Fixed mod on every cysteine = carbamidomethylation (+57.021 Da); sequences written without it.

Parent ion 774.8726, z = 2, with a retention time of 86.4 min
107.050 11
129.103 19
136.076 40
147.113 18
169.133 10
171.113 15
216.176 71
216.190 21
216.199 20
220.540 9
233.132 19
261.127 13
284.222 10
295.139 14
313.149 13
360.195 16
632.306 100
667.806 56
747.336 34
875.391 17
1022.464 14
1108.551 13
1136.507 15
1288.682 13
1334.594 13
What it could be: {"LTPTNFQDPMQEK": "confident"}
Chemical formula: C67H105N17O23S
Monoisotopic mass: 1547.7290 Da
Intensity explained: 53%
Cleavages seen: 7 of 12
Source protein: Membrane protein insertase YidC (yidC, B9L9D7)
Protein positions: 453-465
Stretches of unproven order: L1-T2, P3-T4, P9-E12
Annotation:
- 632.306: y5
- 667.806: y11²⁺
- 747.336: y6
- 129.103: y1-H2O
- 147.113: y1
- 875.391: y7
- 1136.507: y9
- 295.139: internal PTN-H2O
- 1022.464: y8
- 1334.594: y11
- 313.149: internal PTN

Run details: Organism of origin: Nautilia sp. PV-1. The study examines how hydrostatic pressure affects protein expression in a piezophilic, thermophilic, chemolithoautotrophic deep-sea vent bacterium. Cells were grown in a high-pressure continuous culture at high pressure (20 MPa) and low pressure, and in low-pressure batch culture, and compared by label-free spectral-counting proteomics with two biological and two technical replicates. Experimental condition: strain: PV-1; material: cells; genome: NZ_CP026530. Digested with trypsin. Spectra were acquired on Q Exactive HF.